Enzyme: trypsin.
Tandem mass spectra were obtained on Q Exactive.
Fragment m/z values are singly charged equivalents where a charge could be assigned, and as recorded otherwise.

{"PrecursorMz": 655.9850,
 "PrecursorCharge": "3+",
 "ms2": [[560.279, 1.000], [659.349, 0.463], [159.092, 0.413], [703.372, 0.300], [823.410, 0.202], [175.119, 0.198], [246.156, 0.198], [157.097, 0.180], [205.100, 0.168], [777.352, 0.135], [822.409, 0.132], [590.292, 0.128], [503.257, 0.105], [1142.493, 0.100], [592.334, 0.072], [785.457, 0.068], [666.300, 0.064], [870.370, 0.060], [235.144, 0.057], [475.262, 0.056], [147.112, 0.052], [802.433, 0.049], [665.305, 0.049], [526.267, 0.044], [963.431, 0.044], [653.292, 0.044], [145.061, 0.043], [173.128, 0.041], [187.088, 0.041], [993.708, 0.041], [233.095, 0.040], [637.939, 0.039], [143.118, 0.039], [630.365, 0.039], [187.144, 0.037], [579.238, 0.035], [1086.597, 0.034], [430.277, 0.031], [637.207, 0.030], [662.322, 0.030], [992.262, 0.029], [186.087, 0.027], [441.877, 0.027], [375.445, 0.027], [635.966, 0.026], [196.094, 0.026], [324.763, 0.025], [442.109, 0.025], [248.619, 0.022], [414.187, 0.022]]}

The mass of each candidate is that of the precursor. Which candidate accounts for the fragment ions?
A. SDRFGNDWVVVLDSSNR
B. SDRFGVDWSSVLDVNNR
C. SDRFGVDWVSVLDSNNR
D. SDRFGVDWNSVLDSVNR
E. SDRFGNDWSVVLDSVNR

D, SDRFGVDWNSVLDSVNR. Match counts for b and y ions: 1 for A, 4 for B, 4 for C, 8 for D and 5 for E.

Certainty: confident, 99%
Peak identities: 159.09 = immonium W, 175.12 = y1, 475.26 = y4, 590.29 = y5, 662.32 = b6, 703.37 = y6, 777.35 = b7, 802.43 = y7, 963.43 = b8